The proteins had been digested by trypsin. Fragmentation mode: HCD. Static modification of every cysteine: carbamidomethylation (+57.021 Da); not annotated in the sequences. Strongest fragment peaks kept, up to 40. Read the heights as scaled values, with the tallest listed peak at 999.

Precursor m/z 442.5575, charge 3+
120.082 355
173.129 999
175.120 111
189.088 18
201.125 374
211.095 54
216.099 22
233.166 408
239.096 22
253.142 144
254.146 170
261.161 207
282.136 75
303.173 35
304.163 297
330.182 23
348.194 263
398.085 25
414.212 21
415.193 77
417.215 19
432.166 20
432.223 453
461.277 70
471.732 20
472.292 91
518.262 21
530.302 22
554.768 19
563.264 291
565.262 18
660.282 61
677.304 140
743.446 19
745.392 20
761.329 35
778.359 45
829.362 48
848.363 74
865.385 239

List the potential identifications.
SLFLSTNMQER
Confidence in the match: secure, 99%
Lower-ranked matches: nothing close

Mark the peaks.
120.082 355 Imm-F
173.129 999 a2
175.120 111 y1
189.088 18 ST internal
201.125 374 b2
211.095 54 unassigned
216.099 22 TN internal
233.166 408 LF-28 internal
239.096 22 unassigned
253.142 144 unassigned
254.146 170 unassigned
261.161 207 LF internal
282.136 75 y4^2+
303.173 35 unassigned
304.163 297 y2
330.182 23 b3-18
348.194 263 b3
398.085 25 unassigned
414.212 21 y3-18
415.193 77 y3-17
417.215 19 unassigned
432.166 20 unassigned
432.223 453 y3
461.277 70 b4
471.732 20 unassigned
472.292 91 unassigned
518.262 21 unassigned
530.302 22 b5-18
554.768 19 unassigned
563.264 291 y4
565.262 18 unassigned
660.282 61 y5-17
677.304 140 y5
743.446 19 unassigned
745.392 20 b7-18
761.329 35 y6-17
778.359 45 y6
829.362 48 unassigned
848.363 74 y7-17
865.385 239 y7